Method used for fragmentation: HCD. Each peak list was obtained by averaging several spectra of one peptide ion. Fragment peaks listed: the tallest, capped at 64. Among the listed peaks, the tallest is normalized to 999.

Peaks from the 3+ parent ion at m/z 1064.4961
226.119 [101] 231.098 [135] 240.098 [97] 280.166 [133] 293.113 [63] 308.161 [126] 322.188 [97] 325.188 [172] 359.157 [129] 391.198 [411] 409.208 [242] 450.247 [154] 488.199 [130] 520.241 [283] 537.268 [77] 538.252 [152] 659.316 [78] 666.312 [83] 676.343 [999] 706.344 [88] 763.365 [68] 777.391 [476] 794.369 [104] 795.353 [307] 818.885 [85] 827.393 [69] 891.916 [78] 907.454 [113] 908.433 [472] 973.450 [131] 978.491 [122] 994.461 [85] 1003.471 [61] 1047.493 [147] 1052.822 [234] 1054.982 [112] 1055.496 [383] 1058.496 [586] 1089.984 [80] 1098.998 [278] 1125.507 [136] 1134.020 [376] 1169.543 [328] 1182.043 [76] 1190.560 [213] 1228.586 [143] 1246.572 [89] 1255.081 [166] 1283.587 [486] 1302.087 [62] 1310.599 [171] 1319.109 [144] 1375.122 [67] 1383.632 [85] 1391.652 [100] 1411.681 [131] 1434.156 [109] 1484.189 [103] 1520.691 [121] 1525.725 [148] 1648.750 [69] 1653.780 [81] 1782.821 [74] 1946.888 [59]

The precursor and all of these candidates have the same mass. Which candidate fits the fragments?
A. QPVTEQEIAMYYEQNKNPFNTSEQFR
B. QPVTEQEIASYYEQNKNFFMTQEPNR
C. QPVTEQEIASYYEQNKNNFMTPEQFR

The answer is C, QPVTEQEIASYYEQNKNNFMTPEQFR.

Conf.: 99%
Ion assignments:
  322.188 y2+
  450.247 y3+
  676.343 y5+
  777.391 y6+
  908.433 y7+
  1055.496 y8+
  1169.543 y9+
  1283.587 y10+
  1411.681 y11+
  706.344 y11++
  1525.725 y12+
  763.365 y12++
  1653.780 y13+
  827.393 y13++
  1782.821 y14+
  891.916 y14++
  973.450 y15++
  1054.982 y16++
  1134.020 y18++
  1190.560 y19++
  1255.081 y20++
  1319.109 y21++
  1383.632 y22++
  1434.156 y23++
  226.119 b2+
  325.188 b3+
  659.316 y5-NH3+
  818.885 y13-NH3++
  1089.984 y17-NH3++
  1125.507 y18-NH3++
  1182.043 y19-NH3++
  1310.599 y21-NH3++
  1375.122 y22-NH3++
  308.161 b3-NH3+
  409.208 b4-NH3+
  537.268 b5-H2O+
  538.252 b5-NH3+
  666.312 b6-NH3+
  794.369 b7-H2O+
  795.353 b7-NH3+
  907.454 b8-H2O+
  978.491 b9-H2O+
  1228.586 b11-H2O+
  1391.652 b12-H2O+
  1520.691 b13-H2O+
  1648.750 b14-H2O+
  1003.471 b17-NH3++
  1058.496 precursor-H2O+++
  231.098 int. TE
  293.113 int. YE
  359.157 int. TEQ
  488.199 int. TEQE